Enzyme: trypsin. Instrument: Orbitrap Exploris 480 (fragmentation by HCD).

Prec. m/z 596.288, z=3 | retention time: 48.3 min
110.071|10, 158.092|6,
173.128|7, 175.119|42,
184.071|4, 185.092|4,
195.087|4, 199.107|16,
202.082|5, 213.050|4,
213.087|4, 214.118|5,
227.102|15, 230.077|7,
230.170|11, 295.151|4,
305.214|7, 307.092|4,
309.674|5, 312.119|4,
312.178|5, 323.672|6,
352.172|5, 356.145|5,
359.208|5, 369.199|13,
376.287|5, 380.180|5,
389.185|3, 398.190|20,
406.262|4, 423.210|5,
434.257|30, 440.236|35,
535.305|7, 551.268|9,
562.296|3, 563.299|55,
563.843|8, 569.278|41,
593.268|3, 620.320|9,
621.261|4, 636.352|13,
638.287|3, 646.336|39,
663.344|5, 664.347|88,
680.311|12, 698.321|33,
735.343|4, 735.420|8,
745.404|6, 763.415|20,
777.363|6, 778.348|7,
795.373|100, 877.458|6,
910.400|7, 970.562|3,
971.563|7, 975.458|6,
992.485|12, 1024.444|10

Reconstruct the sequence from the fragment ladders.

The precursor is at m/z 596.288, its charge is 3+, and its neutral mass is 1785.842 Da.

y ladder (C-terminus first), start = water + proton (19.018):
y1 175.119: +156.101 = R
y2 312.178: +137.059 = H
y3 369.199: +57.021 = G
y4 440.236: +71.037 = A
y5 569.278: +129.042 = E
y6 698.321: +129.043 = E
y7 795.373: +97.052 = P
y8 910.400: +115.027 = D
y9 1024.444: +114.044 = N
From the last y ion to the intact peptide (MH+): 762.41 = unidentified residues

b series, reading in from the N-terminus, initial value a proton (1.007):
b1 434.257: +433.250 = E with the terminal +304.21
b2 563.299: +129.042 = E
b3 664.347: +101.048 = T
b4 763.415: +99.068 = V
b5 877.458: +114.043 = N
b6 992.485: +115.027 = D

Match: (tmtpro)-EETVNDPEEAGHR, calculated mass 1785.845 Da.

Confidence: 0.99
Fragment matches: Imm-H 110.071 | y1-NH3+ 158.092 | y1+ 175.119 | int DP-CO 185.092 | int GH 195.087 | int PE-CO 199.107 | int ND-CO 202.082 | int DP 213.087 | int VN 214.118 | int PE 227.102 | int ND 230.077 | y2-NH3+ 295.151 | tag ion 305.214 | y2+ 312.178 | y3-NH3+ 352.172 | int PEE 356.145 | y3+ 369.199 | y7-H2O++ 389.185 | y7++ 398.190 | a1+ 406.262 | y4-NH3+ 423.210 | b1+ 434.257 | y4+ 440.236 | a2+ 535.305 | y5-H2O+ 551.268 | b2+ 563.299 | y5+ 569.278 | int PEEAGH 621.261 | a3+ 636.352 | b3-H2O+ 646.336 | b3+ 664.347 | y6-H2O+ 680.311 | y6+ 698.321 | a4+ 735.420 | b4-H2O+ 745.404 | b4+ 763.415 | y7-H2O+ 777.363 | y7-NH3+ 778.348 | y7+ 795.373 | b5+ 877.458 | y8+ 910.400 | b6-NH3+ 975.458 | b6+ 992.485 | y9+ 1024.444